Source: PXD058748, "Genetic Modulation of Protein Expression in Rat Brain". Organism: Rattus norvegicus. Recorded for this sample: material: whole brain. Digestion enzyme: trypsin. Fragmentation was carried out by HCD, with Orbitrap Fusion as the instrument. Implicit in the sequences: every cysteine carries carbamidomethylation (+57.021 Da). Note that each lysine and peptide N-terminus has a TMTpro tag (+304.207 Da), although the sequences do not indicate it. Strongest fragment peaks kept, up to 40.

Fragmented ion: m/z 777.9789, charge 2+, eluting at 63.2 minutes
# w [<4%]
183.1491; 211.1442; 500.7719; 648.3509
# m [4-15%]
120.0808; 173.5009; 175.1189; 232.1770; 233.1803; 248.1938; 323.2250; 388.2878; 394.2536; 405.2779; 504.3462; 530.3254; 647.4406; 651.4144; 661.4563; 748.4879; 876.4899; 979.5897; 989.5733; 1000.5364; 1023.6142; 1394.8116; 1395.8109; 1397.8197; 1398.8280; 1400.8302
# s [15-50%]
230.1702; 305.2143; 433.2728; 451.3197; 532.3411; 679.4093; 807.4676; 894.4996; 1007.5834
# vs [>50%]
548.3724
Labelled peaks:
ion	m/z
y2+	548.3724
b1+	433.2728
y1+	451.3197
b2+	532.3411
b5+	894.4996
tag ion	305.2143
b4+	807.4676
b3+	679.4093
b6+	1007.5834
b5-H2O+	876.4899
y3+	661.4563
b6-H2O+	989.5733
y4+	748.4879
a2+	504.3462
y6+	1023.6142
a6+	979.5897
a1+	405.2779
a3+	651.4144
imm(F)	120.0808
int. LP	211.1442
int. LP-CO	183.1491
Match: QVFQSLPK
Estimated confidence: 99%
Alternative assignments: none found
Modified residues: only the fixed ones | Theoretical neutral mass: 1553.9427 Da | Error: +0.4 ppm | Share of listed intensity explained: 76% | Backbone bonds with an ion: 7 of 7